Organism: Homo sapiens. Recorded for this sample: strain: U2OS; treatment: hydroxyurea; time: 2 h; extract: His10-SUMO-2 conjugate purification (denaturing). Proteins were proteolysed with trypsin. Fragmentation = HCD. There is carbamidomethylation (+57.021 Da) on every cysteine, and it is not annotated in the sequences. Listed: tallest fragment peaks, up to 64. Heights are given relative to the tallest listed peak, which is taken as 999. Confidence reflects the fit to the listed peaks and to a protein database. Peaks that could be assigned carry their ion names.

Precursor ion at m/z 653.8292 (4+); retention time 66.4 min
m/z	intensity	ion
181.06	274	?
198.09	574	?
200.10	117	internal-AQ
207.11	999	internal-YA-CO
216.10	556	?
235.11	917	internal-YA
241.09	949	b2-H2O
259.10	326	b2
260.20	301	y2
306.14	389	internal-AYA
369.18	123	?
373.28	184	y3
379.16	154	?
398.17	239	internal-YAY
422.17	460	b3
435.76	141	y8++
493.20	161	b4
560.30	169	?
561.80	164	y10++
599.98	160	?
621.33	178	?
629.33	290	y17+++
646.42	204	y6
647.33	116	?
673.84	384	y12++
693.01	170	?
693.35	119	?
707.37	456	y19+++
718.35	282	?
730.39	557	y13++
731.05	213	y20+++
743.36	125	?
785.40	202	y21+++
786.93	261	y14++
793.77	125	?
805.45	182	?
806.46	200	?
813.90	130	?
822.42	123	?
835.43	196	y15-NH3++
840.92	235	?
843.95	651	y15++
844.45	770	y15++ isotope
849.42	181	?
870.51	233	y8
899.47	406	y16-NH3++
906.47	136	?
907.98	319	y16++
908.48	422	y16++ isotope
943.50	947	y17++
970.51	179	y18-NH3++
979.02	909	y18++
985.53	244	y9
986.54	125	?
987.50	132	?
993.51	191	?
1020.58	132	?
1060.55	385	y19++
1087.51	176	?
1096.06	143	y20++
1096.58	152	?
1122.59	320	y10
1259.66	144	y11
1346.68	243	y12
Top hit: (carb)-SQYAYAAQNLLSHHDSHSSVILK 99%
Chemical formula: C114H174N34O37; Error: +3.7 ppm; From protein: Cyclin-T1 (CCNT1, O60563); Location: 416-438; Order not fixed by the main ion series: S1-Q2, S16-H17, S18-V20, L22-K23